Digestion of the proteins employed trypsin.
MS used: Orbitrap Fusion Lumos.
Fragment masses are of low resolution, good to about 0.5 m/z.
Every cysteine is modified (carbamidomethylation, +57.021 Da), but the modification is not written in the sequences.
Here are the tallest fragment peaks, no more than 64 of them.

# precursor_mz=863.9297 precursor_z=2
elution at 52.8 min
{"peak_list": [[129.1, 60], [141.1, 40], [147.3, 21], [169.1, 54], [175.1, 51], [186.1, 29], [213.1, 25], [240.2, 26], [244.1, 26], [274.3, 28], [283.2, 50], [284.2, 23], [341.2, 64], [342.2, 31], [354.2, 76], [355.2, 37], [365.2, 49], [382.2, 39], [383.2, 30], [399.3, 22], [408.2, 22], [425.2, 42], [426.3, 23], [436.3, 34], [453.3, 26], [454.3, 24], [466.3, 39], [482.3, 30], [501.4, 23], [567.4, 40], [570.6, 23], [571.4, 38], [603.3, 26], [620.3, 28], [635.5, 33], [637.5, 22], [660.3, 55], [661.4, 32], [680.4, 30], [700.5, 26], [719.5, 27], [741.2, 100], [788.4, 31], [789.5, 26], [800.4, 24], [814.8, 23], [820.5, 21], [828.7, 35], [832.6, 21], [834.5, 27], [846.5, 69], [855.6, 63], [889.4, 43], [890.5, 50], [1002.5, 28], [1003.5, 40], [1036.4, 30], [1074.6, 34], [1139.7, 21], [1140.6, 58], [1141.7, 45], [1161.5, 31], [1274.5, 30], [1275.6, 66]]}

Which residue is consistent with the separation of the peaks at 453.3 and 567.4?
A residue mass of 114.0, that of asparagine (N), matches the observed gap of 114.1.

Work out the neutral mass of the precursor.
Subtract 1.00728 from the m/z and multiply the result by 2: 1725.845 Da.

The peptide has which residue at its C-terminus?
Arginine [R].

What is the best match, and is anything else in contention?
APANVNSALTQGPEMAR
Confidence: 0.99

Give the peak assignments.
175.1 [y1 +R], 603.3 [y5], 660.3 [y6 +G], 788.4 [y7 +Q], 889.4 [y8 +T], 1002.5 [y9 +L], 1274.5 [y12 +NSA], 828.7 [y16²⁺], 169.1 [b2 +AP], 240.2 [b3 +A], 354.2 [b4 +N], 453.3 [b5 +V], 567.4 [b6 +N], 436.3 [b5-NH3], 820.5 [b9-H2O], 141.1 [a2], 425.2 [a5]

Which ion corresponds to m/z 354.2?
Ion b4 is the peak at m/z 354.2: the first 4 residues (APAN), charge 1+.